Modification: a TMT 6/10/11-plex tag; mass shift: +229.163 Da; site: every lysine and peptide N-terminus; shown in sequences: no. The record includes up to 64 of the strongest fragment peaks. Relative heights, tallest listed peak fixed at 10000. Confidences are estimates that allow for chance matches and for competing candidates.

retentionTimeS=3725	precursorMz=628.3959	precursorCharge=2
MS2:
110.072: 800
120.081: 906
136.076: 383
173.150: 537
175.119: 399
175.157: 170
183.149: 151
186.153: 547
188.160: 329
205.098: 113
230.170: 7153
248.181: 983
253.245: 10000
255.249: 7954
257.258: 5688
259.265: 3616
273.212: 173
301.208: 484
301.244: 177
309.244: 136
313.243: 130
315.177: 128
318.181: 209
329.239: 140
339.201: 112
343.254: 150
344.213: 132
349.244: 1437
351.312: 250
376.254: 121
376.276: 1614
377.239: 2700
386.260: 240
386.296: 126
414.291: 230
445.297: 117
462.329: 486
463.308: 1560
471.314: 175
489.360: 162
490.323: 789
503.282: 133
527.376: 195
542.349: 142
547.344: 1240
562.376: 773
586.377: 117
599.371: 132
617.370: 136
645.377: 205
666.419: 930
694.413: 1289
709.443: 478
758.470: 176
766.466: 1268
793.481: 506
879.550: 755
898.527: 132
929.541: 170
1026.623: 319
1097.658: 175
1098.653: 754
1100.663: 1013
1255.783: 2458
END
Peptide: FIGFVSK
Conf.: confident
Other contenders: -
Modifications: only the fixed ones
Molecular formula: C56[13C]8H100N10[15N]2O13
Calculated mass: 1254.7742 Da
Matched intensity: 41%
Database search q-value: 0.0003
From protein: Inosine-5'-monophosphate dehydrogenase (KIW84_032991, A0A9D4XX99)
Location: 145-151
Neutral mass: 1254.777 Da
Identified fragments: 230.170 = intact tag; 377.239 = b1; 1255.783 = precursor; 376.276 = y1; 463.308 = y2; 349.244 = a1; 694.413 = b4; 766.466 = y5; 547.344 = b3; 666.419 = a4; 120.081 = imm F; 490.323 = b2; 562.376 = y3; 879.550 = y6; 793.481 = b5; 462.329 = a2; 709.443 = y4; 318.181 = int IGF; 445.297 = y2-H2O

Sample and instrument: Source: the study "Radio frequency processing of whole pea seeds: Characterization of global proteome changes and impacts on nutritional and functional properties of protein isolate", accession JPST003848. Organism(s): Lathyrus oleraceus subsp. oleraceus. Sample conditions: material: seed protein isolate. Proteins were subjected to digestion with trypsin. Acquisition was done on Q Exactive.